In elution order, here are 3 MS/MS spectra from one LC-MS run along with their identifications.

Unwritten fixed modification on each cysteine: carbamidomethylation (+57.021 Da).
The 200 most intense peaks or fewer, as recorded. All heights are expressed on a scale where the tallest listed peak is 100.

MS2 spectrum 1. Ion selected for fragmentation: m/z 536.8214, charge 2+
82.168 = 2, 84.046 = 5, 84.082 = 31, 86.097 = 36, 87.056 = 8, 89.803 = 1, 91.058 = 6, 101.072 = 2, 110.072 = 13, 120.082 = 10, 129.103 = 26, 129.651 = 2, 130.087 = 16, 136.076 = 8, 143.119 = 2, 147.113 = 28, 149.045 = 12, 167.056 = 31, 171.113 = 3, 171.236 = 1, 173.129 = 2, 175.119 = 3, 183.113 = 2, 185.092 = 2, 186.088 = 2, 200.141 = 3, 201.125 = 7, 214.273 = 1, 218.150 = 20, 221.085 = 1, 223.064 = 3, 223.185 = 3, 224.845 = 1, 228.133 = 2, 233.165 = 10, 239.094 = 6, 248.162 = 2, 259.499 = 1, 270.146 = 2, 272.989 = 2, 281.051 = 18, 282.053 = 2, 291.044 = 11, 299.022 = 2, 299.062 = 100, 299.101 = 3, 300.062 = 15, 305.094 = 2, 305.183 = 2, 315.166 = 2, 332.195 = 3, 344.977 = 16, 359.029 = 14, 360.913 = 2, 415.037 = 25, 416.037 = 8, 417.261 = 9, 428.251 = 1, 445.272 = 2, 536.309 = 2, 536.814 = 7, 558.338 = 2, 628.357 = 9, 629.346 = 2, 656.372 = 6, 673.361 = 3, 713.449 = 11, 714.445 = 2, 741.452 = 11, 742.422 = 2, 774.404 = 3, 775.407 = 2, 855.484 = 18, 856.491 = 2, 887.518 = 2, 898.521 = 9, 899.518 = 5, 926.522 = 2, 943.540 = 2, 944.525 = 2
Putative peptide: LFRPNLNAK
How sure: secure
Could also be: none
Bonds covered: 5 of 8
Protein: Branched-chain-amino-acid aminotransferase (SMACR_05595, A0A8S8ZEV9)
Measured neutral mass: 1071.628 Da
Identified fragments:
86.097  imm(L/I)
84.082  imm(K-NH3)
147.113  y1
129.103  y1-H2O
218.150  y2
855.484  b7
130.087  y1-NH3
120.082  imm(F)
233.165  a2
898.521  a8
417.261  b3
628.357  b5
87.056  imm(N)
536.814  precursor 2+
201.125  y2-NH3
656.372  y6
899.518  a8 M+1
200.141  y2-H2O
332.195  y3
856.491  b7 M+1
926.522  b8
445.272  y4
315.166  y3-NH3
428.251  b7 2+

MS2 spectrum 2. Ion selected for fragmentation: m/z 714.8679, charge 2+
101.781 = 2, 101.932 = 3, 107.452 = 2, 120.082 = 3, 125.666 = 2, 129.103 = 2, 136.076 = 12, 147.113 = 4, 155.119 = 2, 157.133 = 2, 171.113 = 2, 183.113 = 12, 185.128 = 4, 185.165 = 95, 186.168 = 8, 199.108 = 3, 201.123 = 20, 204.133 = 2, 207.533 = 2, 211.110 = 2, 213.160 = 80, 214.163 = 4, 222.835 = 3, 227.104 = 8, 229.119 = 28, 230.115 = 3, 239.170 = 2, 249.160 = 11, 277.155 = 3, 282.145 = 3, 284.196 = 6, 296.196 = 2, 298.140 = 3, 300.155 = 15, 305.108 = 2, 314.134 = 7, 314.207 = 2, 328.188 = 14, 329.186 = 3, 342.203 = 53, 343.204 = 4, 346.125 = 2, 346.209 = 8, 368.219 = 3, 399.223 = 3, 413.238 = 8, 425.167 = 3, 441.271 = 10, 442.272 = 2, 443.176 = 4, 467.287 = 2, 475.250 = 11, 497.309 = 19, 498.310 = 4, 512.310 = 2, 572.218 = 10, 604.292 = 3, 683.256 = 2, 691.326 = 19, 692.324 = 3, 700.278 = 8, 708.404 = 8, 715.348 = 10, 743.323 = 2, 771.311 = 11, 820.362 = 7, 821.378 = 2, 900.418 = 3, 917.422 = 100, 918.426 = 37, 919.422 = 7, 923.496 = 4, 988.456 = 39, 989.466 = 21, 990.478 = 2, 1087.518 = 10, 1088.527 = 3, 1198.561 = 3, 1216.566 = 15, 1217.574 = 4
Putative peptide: LVEVAPESEEQAK
How sure: secure
Could also be: none
Bonds covered: 10 of 12
Protein: Uncharacterized protein (SMACR_05937, A0A8S8ZE80)
Measured neutral mass: 1427.721 Da
Identified fragments:
917.422  y8
185.165  a2
213.160  b2
342.203  b3
988.456  y9
918.426  y8 M+1
229.119  internal VE
989.466  y9 M+1
201.123  y2-NH3
691.326  y6
300.155  internal EVA
1216.566  y11
328.188  internal VEV
475.250  y4
1087.518  y10
441.271  b4
572.218  internal PESEE
227.104  internal PE
346.209  y3
700.278  internal PESEEQ
186.168  a2 M+1
919.422  y8 M+2
820.362  y7
314.134  internal PES
443.176  internal PESE
147.113  y1
1217.574  y11 M+1
343.204  b3 M+1
214.163  b2 M+1
199.108  internal PE-CO
399.223  internal VEVA
604.292  y5
298.140  internal APE
282.145  internal EVA-H2O
1198.561  y11-H2O
692.324  y6 M+1
1088.527  y10 M+1
329.186  y3-NH3
442.272  b4 M+1
171.113  internal VA
346.125  internal ESE
990.478  y9 M+2
512.310  b5
211.110  internal VE-H2O
314.207  a3
129.103  y1-H2O

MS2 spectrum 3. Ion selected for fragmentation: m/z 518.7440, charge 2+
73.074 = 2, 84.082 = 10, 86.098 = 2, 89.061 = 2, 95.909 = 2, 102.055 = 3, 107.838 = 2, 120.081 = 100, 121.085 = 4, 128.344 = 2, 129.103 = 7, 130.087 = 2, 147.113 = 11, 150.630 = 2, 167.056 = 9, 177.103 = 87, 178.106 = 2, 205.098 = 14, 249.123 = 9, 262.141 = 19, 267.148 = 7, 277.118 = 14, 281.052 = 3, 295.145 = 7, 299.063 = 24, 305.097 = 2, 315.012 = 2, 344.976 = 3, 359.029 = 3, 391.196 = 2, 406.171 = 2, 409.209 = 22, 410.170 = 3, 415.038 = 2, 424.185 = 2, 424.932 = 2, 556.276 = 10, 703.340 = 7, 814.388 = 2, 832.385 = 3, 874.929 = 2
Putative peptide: GFEFFFDK
How sure: secure
Could also be: none
Bonds covered: 6 of 7
Protein: Uncharacterized protein (SMACR_02671, A0A8S9A356)
Measured neutral mass: 1035.473 Da
Identified fragments:
120.081  imm(F)
177.103  a2
409.209  y3
262.141  y2
205.098  b2
277.118  internal FE
147.113  y1
556.276  y4
84.082  imm(K-NH3)
249.123  internal FE-CO
295.145  internal FF
703.340  y5
267.148  internal FF-CO
129.103  y1-H2O
121.085  imm(F) M+1
832.385  y6
102.055  imm(E)
410.170  internal FFD
178.106  a2 M+1
130.087  y1-NH3
424.185  internal FEF
391.196  y3-H2O

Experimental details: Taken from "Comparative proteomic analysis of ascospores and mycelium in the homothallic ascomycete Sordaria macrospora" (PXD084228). Taxonomy: Sordaria macrospora. Sample conditions: genotype: wild type; medium: SWG medium. The sample was digested using trypsin. Acquisition details: instrument Q Exactive HF, fragmentation HCD.